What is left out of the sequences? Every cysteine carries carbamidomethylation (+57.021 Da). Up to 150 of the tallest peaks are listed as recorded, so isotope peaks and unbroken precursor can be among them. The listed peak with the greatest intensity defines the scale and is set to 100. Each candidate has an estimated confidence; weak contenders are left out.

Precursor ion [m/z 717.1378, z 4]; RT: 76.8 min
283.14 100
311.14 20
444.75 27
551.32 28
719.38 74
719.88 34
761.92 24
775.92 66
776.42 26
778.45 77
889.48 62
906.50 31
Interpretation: FYPGSGVGIGKDHTLFALVQGAVGFVTK
Probability correct: 60%
Competing matches: something unlisted (40%)
Fragment matches: 551.32 [y5], 778.45 [y8], 906.50 [y9], 311.14 [b2], 889.48 [y9-NH3], 444.75 [y9-H2O++], 283.14 [a2]

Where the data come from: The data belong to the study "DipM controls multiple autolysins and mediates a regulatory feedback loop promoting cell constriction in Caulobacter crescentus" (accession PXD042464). Sample origin: Caulobacter vibrioides. Experimental condition: strain: NA1000 derivative; material: cells; extract: anti-FLAG co-immunoprecipitation after formaldehyde crosslinking. Cleavage enzyme: trypsin. Spectra from Q Exactive Plus, fragmentation method HCD.